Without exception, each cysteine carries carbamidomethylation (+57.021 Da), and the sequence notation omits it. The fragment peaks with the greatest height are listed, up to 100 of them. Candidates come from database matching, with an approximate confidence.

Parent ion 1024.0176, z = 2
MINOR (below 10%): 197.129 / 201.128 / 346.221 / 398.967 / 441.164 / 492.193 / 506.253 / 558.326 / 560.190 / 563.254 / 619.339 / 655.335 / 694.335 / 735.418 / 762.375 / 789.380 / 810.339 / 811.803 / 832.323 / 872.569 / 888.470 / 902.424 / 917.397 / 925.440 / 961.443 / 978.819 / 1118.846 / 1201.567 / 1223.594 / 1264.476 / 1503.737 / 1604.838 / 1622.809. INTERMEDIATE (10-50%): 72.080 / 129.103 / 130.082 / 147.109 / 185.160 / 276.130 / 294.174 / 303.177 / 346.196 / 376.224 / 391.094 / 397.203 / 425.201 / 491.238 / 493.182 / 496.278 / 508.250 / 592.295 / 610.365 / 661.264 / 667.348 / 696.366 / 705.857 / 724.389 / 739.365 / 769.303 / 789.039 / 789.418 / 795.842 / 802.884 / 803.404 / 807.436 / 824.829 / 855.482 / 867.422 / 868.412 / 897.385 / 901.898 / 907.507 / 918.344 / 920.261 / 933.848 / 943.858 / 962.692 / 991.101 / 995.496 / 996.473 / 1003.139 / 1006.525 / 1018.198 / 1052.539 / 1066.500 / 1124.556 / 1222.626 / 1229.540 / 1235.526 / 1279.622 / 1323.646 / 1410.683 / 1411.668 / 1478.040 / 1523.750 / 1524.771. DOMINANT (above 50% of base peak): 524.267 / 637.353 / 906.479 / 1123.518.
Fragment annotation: 376.224 is y3 +QTK | 491.238 is y4 +D | 592.295 is y5 +T | 739.365 is y6 +F | 867.422 is y7 +Q | 995.496 is y8 +Q | 1066.500 is y9 +A | 1123.518 is y10 +G | 1222.626 is y11 +V | 1323.646 is y12 +T | 1410.683 is y13 +S | 705.857 is y13^2 | 1523.750 is y14 +I | 762.375 is y14^2 | 1622.809 is y15 +V | 425.201 is b4 | 524.267 is b5 +V | 637.353 is b6 +I | 724.389 is b7 +S | 129.103 is y1-H2O | 1604.838 is y15-H2O | 803.404 is y15-NH3^2 | 506.253 is b5-H2O | 619.339 is b6-H2O | 807.436 is b8-H2O | 906.479 is b9-H2O | 397.203 is a4 | 496.278 is a5 | 72.080 is immonium V
Plausible peptides:
#1 (pyro)-QVDVVISTVGAQQFTDQTK	very high, 99%
PTMs: cyclisation to pyroglutamate on the N-terminus
Chemical formula: C89H143N23O32
Bonds covered: 13 of 18
Protein: NmrA-like domain-containing protein (L484_018564, W9QRT5)
Residues: 178-196
Neutral mass: 2046.021 Da
Residues the ladder does not order: Q1-V4, Q17-K19

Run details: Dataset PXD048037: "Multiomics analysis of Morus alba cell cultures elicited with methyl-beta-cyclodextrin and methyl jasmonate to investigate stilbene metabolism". The sample analysed here came from Morus alba. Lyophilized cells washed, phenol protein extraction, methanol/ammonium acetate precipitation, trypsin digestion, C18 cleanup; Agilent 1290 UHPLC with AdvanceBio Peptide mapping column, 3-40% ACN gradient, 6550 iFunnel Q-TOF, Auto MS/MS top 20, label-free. Sample conditions: material: suspension culture cells; extract: total protein, phenol extraction, tryptic digest; treatment: control (unelicited); time: 72 h. The proteins had been digested by trypsin. The mass spectrometer used was 6550 iFunnel Q-TOF LC/MS, with CID as the fragmentation method.